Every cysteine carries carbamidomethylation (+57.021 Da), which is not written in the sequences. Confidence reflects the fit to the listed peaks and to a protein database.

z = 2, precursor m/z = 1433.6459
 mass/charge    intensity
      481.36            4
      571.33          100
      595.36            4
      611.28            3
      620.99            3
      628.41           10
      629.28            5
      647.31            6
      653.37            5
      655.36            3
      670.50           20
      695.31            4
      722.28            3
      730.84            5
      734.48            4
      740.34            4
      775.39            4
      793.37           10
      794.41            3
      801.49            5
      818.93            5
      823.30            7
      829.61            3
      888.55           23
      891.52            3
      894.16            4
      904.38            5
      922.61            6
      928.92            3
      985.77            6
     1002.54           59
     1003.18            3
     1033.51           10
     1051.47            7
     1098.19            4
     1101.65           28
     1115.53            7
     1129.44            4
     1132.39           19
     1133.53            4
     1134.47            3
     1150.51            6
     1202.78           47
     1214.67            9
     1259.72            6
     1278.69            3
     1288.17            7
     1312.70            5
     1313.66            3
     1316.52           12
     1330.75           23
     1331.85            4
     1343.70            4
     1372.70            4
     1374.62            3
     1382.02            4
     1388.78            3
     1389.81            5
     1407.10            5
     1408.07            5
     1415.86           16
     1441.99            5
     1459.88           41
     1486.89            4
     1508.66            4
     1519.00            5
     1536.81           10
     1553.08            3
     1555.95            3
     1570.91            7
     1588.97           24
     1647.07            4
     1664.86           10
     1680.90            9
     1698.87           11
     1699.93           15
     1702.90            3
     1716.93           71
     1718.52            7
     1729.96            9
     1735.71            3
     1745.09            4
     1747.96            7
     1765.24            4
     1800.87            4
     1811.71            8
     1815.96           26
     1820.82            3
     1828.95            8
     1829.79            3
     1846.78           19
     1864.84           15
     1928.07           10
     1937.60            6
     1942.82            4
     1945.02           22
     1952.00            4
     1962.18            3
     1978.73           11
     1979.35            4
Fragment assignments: y4 571.33; y5 +V 670.50; y6 +M 801.49; y7 +S 888.55; y8 +N 1002.54; y9 +V 1101.65; y10 +T 1202.78; y11 +Q 1330.75; y12 +E 1459.88; y13 +E 1588.97; y14 +Q 1716.93; y15 +V 1815.96; y16 +E 1945.02; b7 793.37; b9 +EE 1051.47; b10 +V 1150.51; b11 +Q 1278.69; b13 +EE 1536.81; b14 +Q 1664.86; b16 +TV 1864.84; y5-NH3 653.37; y11-H2O 1312.70; y13-H2O 1570.91; y14-H2O 1698.87; y14-NH3 1699.93; y16-NH3 1928.07; b6-H2O 628.41; b7-H2O 775.39; b8-H2O 904.38; b9-H2O 1033.51; b10-H2O 1132.39; b16-H2O 1846.78; a13 1508.66; b7 M+1 794.41; y11 M+1 1331.85
Best match: EGSENEFEEVQEEQTVNSMVPIWR
P(correct): 0.99
Modifications: none; Formula: C122H184N32O46S; Calculated mass: 2865.2763 Da; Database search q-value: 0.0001; Taxon: Bacillus subtilis; Neutral mass: 2865.277 Da

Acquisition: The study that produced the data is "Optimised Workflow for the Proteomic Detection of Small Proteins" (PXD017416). Sample: Bacillus subtilis subsp. subtilis str. 168. Sample conditions: strain: 168 trp+; material: cells; extract: trypsin digest; method: LTQ Orbitrap Elite, CID. The protease here was trypsin. Which fragmentation method? CID. Fragment masses are of low resolution, good to about 0.5 m/z.